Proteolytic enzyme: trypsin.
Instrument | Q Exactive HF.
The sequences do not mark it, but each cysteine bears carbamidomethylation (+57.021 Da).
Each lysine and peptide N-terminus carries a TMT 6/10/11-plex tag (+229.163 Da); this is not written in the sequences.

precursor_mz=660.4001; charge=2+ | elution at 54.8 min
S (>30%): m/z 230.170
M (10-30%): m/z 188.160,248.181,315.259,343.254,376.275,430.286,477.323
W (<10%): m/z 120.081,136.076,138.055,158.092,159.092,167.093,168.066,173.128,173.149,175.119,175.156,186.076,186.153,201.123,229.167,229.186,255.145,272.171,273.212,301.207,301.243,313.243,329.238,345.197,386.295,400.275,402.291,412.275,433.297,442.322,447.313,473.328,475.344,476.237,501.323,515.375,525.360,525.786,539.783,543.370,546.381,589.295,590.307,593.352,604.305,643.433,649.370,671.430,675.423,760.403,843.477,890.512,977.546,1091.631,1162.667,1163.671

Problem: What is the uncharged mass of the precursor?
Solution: By the relation M = (m/z − 1.00728) × 2, M is 1318.786 Da.

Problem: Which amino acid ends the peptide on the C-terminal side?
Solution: Lysine, symbol K.

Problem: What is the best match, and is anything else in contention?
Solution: LSLQGDTK
ID confidence: 99%
Lower-ranked matches: nothing close

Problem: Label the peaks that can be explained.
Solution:
- y1, 376.275
- y2, 477.323
- y4, 649.370
- y6, 890.512
- y7, 977.546
- b1, 343.254
- b2, 430.286
- b3, 543.370
- b4, 671.430
- b6, 843.477
- y5-NH3, 760.403
- b2-H2O, 412.275
- b3-H2O, 525.360
- a1, 315.259
- a2, 402.291
- a3, 515.375
- a4, 643.433
- cleaved tag, 230.170